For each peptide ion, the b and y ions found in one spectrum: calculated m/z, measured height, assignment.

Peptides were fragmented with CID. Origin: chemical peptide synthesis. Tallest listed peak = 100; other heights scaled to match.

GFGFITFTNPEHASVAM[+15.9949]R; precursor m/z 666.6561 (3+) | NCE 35
(205.10,2) [b2]
(262.12,5) [b3]
(290.15,1) [y5++]
(322.15,1) [y2]
(325.67,1) [y6++]
(393.19,1) [y3]
(394.20,1) [y7++]
(409.19,10) [b4]
(458.72,1) [y8++]
(492.26,1) [y4]
(507.25,12) [y9++]
(522.27,16) [b5]
(564.27,12) [y10++]
(579.29,5) [y5]
(614.79,15) [y11++]
(623.32,7) [b6]
(650.33,2) [y6]
(674.82,1) [b12++]
(688.32,28) [y12++]
(710.34,1) [b13++]
(738.85,100) [y13++]
(770.39,4) [b7]
(787.39,2) [y7]
(795.39,74) [y14++]
(803.39,1) [b15++]
(838.91,1) [b16++]
(868.92,4) [y15++]
(871.43,2) [b8]
(897.44,41) [y16++]
(912.42,1) [b17++]
(916.43,1) [y8]
(985.48,1) [b9]
(1013.48,1) [y9]
(1082.53,1) [b10]
(1127.53,1) [y10]
(1211.57,1) [b11]

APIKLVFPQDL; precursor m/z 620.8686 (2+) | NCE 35
(247.13,3) [y2]
(262.18,1) [b5++]
(282.18,3) [b3]
(375.19,5) [y3]
(385.25,1) [b7++]
(410.28,6) [b4]
(433.78,1) [b8++]
(472.24,92) [y4]
(480.28,1) [y8++]
(497.81,7) [b9++]
(523.36,7) [b5]
(536.82,1) [y9++]
(555.32,79) [b10++]
(585.35,8) [y10++]
(622.43,1) [b6]
(718.38,2) [y6]
(769.50,100) [b7]
(831.46,5) [y7]
(866.55,2) [b8]
(959.56,5) [y8]
(994.61,10) [b9]
(1072.64,2) [y9]
(1109.64,1) [b10]
(1169.69,1) [y10]

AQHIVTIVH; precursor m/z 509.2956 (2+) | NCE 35
(156.08,19) [y1]
(200.10,3) [b2]
(235.14,1) [y4++]
(255.15,4) [y2]
(275.16,1) [b5++]
(337.16,16) [b3]
(341.22,1) [y6++]
(368.23,3) [y3]
(382.23,1) [b7++]
(409.75,100) [y7++]
(450.25,15) [b4]
(469.28,11) [y4]
(473.78,3) [y8++]
(549.31,8) [b5]
(568.35,24) [y5]
(650.36,3) [b6]
(681.43,20) [y6]
(763.45,5) [b7]
(818.49,19) [y7]
(862.51,24) [b8]
(946.55,1) [y8]

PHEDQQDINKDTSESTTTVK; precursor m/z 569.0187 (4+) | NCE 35
(174.12,1) [y3++]
(224.64,1) [y4++]
(235.12,9) [b2]
(240.10,5) [b4++]
(246.18,5) [y2]
(275.17,2) [y5++]
(304.13,20) [b5++]
(318.68,15) [y6++]
(347.23,8) [y3]
(364.16,5) [b3]
(368.16,40) [b6++]
(383.20,9) [y7++]
(399.54,9) [y11+++]
(402.52,2) [b10+++]
(425.67,87) [b7++]
(426.72,16) [y8++]
(437.55,6) [y12+++]
(440.87,4) [b11+++]
(448.28,27) [y4]
(474.55,25) [b12+++]
(475.25,12) [y13+++]
(477.24,8) [y9++]
(479.19,17) [b4]
(482.21,32) [b8++]
(503.56,14) [b13+++]
(534.76,29) [y10++]
(539.23,17) [b9++]
(546.57,55) [b14+++]
(549.32,49) [y5]
(575.58,2) [b15+++]
(598.80,11) [y11++]
(598.96,11) [y16+++]
(603.28,20) [b10++]
(607.25,21) [b5]
(609.27,4) [b16+++]
(636.36,95) [y6]
(637.30,49) [y17+++]
(655.83,49) [y12++]
(660.79,15) [b11++]
(676.63,6) [b18+++]
(680.32,4) [y18+++]
(709.65,4) [b19+++]
(711.32,49) [b12++]
(712.37,77) [y13++]
(726.00,4) [y19+++]
(735.31,6) [b6]
(754.83,48) [b13++]
(765.40,87) [y7]
(769.88,100) [y14++]
(819.36,50) [b14++]
(833.91,16) [y15++]
(850.33,20) [b7]
(852.43,11) [y8]
(862.87,5) [b15++]
(897.94,1) [y16++]
(913.40,2) [b16++]
(953.48,1) [y9]
(955.45,1) [y17++]
(963.42,2) [b8]
(1014.44,1) [b18++]
(1068.51,1) [y10]
(1077.46,1) [b9]
(1088.50,1) [y19++]

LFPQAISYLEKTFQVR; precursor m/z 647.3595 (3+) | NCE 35
(261.16,5) [b2]
(274.19,1) [y2]
(275.16,1) [y4++]
(325.68,1) [y5++]
(358.21,1) [b3]
(389.73,1) [y6++]
(402.25,1) [y3]
(486.27,1) [b4]
(510.80,1) [y8++]
(549.31,1) [y4]
(557.31,1) [b5]
(592.33,1) [y9++]
(635.84,2) [y10++]
(650.36,1) [y5]
(670.39,1) [b6]
(692.39,2) [y11++]
(696.38,1) [b12++]
(727.90,3) [y12++]
(757.42,1) [b7]
(769.92,1) [b13++]
(778.46,1) [y6]
(791.93,1) [y13++]
(833.95,1) [b14++]
(840.46,100) [y14++]
(883.48,1) [b15++]
(907.50,1) [y7]
(913.99,1) [y15++]
(920.49,1) [b8]
(1020.58,1) [y8]
(1033.57,1) [b9]
(1162.61,1) [b10]
(1183.65,1) [y9]
(1290.71,1) [b11]
(1383.76,1) [y11]
(1391.76,1) [b12]

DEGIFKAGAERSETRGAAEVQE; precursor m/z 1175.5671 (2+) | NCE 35
(375.19,1) [y3]
(415.18,1) [b4]
(504.23,1) [y4]
(562.25,1) [b5]
(575.27,1) [y5]
(631.31,1) [b12++]
(646.30,1) [y6]
(666.83,1) [y12++]
(690.35,1) [b6]
(703.33,1) [y7]
(731.35,1) [y13++]
(746.36,1) [b14++]
(761.38,1) [b7]
(766.87,1) [y14++]
(795.38,1) [y15++]
(818.40,1) [b8]
(824.41,2) [b15++]
(830.90,2) [y16++]
(852.92,1) [b16++]
(859.43,1) [y8]
(888.44,1) [b17++]
(889.44,1) [b9]
(894.95,1) [y17++]
(923.96,2) [b18++]
(960.47,9) [y9]
(968.48,1) [y18++]
(988.48,7) [b19++]
(1018.48,1) [b10]
(1038.01,2) [b20++]
(1053.53,21) [y20++]
(1089.52,3) [y10]
(1102.04,9) [b21++]
(1118.05,100) [y21++]
(1174.59,1) [b11]
(1176.55,1) [y11]
(1261.62,1) [b12]
(1332.65,2) [y12]
(1390.66,5) [b13]
(1461.69,1) [y13]
(1491.71,1) [b14]
(1532.73,1) [y14]
(1589.75,1) [y15]
(1647.81,1) [b15]
(1660.79,1) [y16]
(1704.83,1) [b16]
(1775.87,1) [b17]
(1788.88,1) [y17]
(1846.90,1) [b18]
(1935.95,1) [y18]

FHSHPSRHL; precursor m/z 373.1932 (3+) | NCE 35
(132.10,3) [y1]
(135.08,1) [y2++]
(143.07,1) [b2++]
(213.13,2) [y3++]
(255.12,5) [b4++]
(269.16,3) [y2]
(285.13,17) [b2]
(303.64,2) [b5++]
(305.18,100) [y5++]
(347.16,8) [b6++]
(372.17,1) [b3]
(417.22,33) [y7++]
(425.21,4) [b7++]
(425.26,4) [y3]
(485.75,76) [y8++]
(493.74,20) [b8++]
(509.23,22) [b4]
(512.29,4) [y4]
(606.28,1) [b5]
(609.35,14) [y5]
(693.31,1) [b6]
(746.41,1) [y6]
(833.44,1) [y7]
(849.41,1) [b7]

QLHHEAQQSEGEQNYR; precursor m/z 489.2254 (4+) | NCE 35
(175.12,8) [y1]
(190.11,1) [b3++]
(239.45,1) [b6+++]
(242.15,1) [b2]
(282.14,20) [b7+++]
(290.65,45) [y4++]
(323.16,1) [b5++]
(324.83,4) [b8+++]
(338.18,23) [y2]
(353.84,10) [b9+++]
(355.17,5) [y5++]
(358.68,3) [b6++]
(379.21,1) [b3]
(383.68,36) [y6++]
(396.85,20) [b10+++]
(415.86,15) [b11+++]
(422.71,8) [b7++]
(448.20,9) [y7++]
(452.23,79) [y3]
(458.87,83) [b12+++]
(501.56,19) [b13+++]
(525.90,3) [y13+++]
(530.25,32) [b9++]
(539.57,16) [b14+++]
(555.74,5) [y9++]
(571.58,3) [y14+++]
(580.28,73) [y4]
(593.93,4) [b15+++]
(594.77,78) [b10++]
(609.28,3) [y15+++]
(623.28,64) [b11++]
(645.31,6) [b5]
(655.29,9) [y11++]
(687.81,100) [b12++]
(709.33,4) [y5]
(716.35,2) [b6]
(751.83,6) [b13++]
(766.35,20) [y6]
(844.41,1) [b7]
(890.39,1) [b15++]
(895.39,1) [y7]
(913.41,1) [y15++]

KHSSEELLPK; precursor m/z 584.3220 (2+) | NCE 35
(244.17,24) [y2]
(266.16,1) [b2]
(285.14,1) [b5++]
(300.19,1) [y5++]
(349.66,1) [b6++]
(353.19,1) [b3]
(357.25,2) [y3]
(406.20,2) [b7++]
(408.23,1) [y7++]
(440.23,1) [b4]
(462.74,7) [b8++]
(470.33,62) [y4]
(511.27,26) [b9++]
(520.27,100) [y9++]
(569.27,4) [b5]
(599.38,1) [y5]
(698.31,2) [b6]
(728.42,1) [y6]
(811.39,2) [b7]
(815.45,3) [y7]
(902.48,12) [y8]
(924.48,24) [b8]
(1021.53,1) [b9]
(1039.54,7) [y9]

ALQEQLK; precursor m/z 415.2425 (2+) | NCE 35
(147.11,4) [y1]
(185.13,29) [b2]
(260.20,4) [y2]
(313.19,9) [b3]
(323.18,35) [y5++]
(379.72,7) [y6++]
(388.26,4) [y3]
(442.23,2) [b4]
(517.30,30) [y4]
(570.29,3) [b5]
(645.36,100) [y5]
(683.37,9) [b6]
(758.44,1) [y6]

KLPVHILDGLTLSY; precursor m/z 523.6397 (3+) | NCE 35
(170.12,1) [b3++]
(182.08,10) [y1]
(242.19,1) [b2]
(269.11,12) [y2]
(288.19,1) [b5++]
(339.24,1) [b3]
(344.73,1) [b6++]
(382.20,2) [y3]
(401.27,1) [b7++]
(438.31,4) [b4]
(458.78,1) [b8++]
(483.24,1) [y4]
(487.30,1) [b9++]
(543.84,5) [b10++]
(566.31,1) [y10++]
(575.37,1) [b5]
(594.36,6) [b11++]
(596.33,1) [y5]
(615.84,1) [y11++]
(650.90,29) [b12++]
(653.35,1) [y6]
(664.37,1) [y12++]
(688.45,1) [b6]
(694.42,100) [b13++]
(720.91,1) [y13++]
(768.38,1) [y7]
(801.53,1) [b7]
(881.46,1) [y8]
(916.56,1) [b8]
(973.58,1) [b9]
(994.55,1) [y9]
(1086.67,1) [b10]
(1187.71,1) [b11]

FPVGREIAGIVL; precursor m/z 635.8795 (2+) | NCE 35
(231.17,18) [y2]
(245.13,2) [b2]
(343.68,1) [b6++]
(344.20,3) [b3]
(344.25,3) [y3]
(400.23,1) [b7++]
(401.22,3) [b4]
(401.28,3) [y4]
(435.75,2) [b8++]
(435.77,2) [y8++]
(464.26,6) [b9++]
(464.28,6) [y9++]
(472.31,4) [y5]
(513.82,12) [y10++]
(520.80,93) [b10++]
(562.35,7) [y11++]
(570.33,100) [b11++]
(585.40,1) [y6]
(686.36,3) [b6]
(714.44,1) [y7]
(799.45,13) [b7]
(870.48,16) [b8]
(870.54,16) [y8]
(927.50,17) [b9]
(927.56,17) [y9]
(1026.63,17) [y10]
(1040.59,62) [b10]
(1123.68,1) [y11]
(1139.66,3) [b11]